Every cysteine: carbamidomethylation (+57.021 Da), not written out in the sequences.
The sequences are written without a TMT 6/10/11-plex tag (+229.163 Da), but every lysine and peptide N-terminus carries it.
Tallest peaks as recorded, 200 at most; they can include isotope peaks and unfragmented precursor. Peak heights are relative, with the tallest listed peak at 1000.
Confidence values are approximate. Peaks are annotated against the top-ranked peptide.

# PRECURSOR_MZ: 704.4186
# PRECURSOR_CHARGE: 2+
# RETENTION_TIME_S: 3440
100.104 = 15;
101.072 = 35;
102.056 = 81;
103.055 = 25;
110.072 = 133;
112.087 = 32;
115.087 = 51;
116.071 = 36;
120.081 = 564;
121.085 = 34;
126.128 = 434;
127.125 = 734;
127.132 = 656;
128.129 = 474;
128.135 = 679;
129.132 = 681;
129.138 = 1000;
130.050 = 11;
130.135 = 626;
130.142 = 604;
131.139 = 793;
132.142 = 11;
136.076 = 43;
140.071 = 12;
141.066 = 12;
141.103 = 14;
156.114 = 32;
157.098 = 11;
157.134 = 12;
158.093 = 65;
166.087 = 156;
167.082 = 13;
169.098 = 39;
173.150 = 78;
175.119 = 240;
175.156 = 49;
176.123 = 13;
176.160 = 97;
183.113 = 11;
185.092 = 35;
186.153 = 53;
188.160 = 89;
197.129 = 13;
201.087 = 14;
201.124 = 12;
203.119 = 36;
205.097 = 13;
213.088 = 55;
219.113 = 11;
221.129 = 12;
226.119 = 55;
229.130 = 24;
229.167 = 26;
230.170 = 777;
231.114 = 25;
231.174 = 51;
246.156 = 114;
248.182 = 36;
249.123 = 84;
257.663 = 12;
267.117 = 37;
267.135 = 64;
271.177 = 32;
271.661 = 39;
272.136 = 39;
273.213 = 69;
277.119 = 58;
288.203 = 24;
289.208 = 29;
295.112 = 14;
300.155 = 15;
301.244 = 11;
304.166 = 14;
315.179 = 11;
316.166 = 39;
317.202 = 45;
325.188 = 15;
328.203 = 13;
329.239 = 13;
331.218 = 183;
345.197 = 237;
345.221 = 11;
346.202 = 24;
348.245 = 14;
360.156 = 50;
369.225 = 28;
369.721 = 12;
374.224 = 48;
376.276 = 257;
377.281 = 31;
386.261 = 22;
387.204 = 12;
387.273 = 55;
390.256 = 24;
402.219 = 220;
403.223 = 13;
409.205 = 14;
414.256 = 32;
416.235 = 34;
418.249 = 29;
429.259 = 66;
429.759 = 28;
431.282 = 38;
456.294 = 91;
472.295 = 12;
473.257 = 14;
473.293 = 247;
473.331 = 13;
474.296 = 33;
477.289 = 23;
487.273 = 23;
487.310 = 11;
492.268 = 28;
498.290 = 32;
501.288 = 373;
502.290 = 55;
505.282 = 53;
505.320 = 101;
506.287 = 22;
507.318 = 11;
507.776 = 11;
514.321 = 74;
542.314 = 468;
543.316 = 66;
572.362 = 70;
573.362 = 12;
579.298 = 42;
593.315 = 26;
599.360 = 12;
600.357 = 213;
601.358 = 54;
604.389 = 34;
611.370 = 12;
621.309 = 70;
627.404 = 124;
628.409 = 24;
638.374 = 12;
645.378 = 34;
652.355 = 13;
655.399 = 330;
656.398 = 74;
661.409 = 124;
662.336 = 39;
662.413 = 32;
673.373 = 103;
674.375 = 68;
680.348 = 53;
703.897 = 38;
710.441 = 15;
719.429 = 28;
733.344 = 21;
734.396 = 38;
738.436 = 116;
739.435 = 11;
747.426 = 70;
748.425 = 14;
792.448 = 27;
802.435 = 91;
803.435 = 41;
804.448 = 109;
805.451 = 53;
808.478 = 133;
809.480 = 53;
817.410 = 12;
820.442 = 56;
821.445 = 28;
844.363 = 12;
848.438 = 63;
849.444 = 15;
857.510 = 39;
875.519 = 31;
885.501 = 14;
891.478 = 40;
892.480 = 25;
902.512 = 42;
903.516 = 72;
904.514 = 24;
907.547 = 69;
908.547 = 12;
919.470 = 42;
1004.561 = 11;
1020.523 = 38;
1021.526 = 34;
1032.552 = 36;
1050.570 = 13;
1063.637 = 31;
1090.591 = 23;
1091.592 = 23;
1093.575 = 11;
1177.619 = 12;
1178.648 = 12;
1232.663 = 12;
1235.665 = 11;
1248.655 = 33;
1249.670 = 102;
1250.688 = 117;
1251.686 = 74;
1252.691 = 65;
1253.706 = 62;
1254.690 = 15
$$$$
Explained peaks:
  102.056 immonium E
  120.081 immonium F
  121.085 immonium F M+1
  126.128 reporter
  127.125 reporter
  127.132 reporter
  128.129 reporter
  128.135 reporter
  129.132 reporter
  129.138 reporter
  130.135 reporter
  130.142 reporter
  131.139 reporter
  132.142 reporter M+1
  230.170 tag ion
  231.174 tag ion M+1
  304.166 internal VFG
  317.202 a1
  345.197 b1
  346.202 b1 M+1
  374.224 a2
  376.276 y1
  377.281 y1 M+1
  402.219 b2
  403.223 b2 M+1
  473.293 a3
  474.296 a3 M+1
  487.310 y2-H2O
  501.288 b3
  502.290 b3 M+1
  505.320 y2
  572.362 a4
  573.362 a4 M+1
  600.357 b4
  601.358 b4 M+1
  604.389 y3
  661.409 y4
  662.413 y4 M+1
  719.429 a5
  747.426 b5
  748.425 b5 M+1
  804.448 b6
  805.451 b6 M+1
  808.478 y5
  809.480 y5 M+1
  875.519 a7
  885.501 b7-H2O
  903.516 b7
  904.514 b7 M+1
  907.547 y6
  908.547 y6 M+1
  1004.561 a8
  1032.552 b8
  1063.637 y8
Best candidate: DGVVFGVEK [high]
Modified residues: only the fixed ones
Elemental formula: C59[13C]8H108N12[15N]2O18
Calculated monoisotopic mass: 1406.8175 Da
Intensity explained: 63%
Backbone bonds with an ion: 8 of 8
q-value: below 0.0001
Stretches of unproven order: none

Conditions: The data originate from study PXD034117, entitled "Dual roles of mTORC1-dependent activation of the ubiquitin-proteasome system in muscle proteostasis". Material from Mus musculus was analysed. For digestion, trypsin was used. Acquisition was done on Q Exactive HF.